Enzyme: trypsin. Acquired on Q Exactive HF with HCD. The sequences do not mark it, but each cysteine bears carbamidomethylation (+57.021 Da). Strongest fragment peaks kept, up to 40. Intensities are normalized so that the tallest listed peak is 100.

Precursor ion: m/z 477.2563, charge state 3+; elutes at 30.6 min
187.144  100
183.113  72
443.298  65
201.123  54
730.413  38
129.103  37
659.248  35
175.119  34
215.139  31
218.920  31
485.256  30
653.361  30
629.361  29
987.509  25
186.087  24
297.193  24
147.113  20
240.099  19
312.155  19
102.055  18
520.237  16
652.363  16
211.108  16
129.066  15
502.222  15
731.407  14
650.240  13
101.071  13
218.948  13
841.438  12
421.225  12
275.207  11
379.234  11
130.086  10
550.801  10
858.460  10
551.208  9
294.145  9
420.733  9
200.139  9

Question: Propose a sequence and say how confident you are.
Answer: EVTIEQTGEPAKK, very high

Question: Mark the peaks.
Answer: 101.071 imm. Q, 102.055 a1, 129.103 y1-18, 130.086 y1-17, 147.113 y1, 201.123 a2, 211.108 b2-18, 275.207 y2, 297.193 int PAK, 312.155 b3-18, 420.733 y8-18^2+, 421.225 y8-17^2+, 443.298 y4, 485.256 y9-18^2+, 550.801 y10^2+, 629.361 y6, 730.413 y7, 841.438 y8-17, 858.460 y8, 987.509 y9

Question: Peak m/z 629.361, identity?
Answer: The annotation at m/z 629.361 is y6, which stands for the last 6 residues (GEPAKK), charge 1+.

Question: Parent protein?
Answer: Heat shock protein 22 (Hsp22, P02515), residues 150 to 162.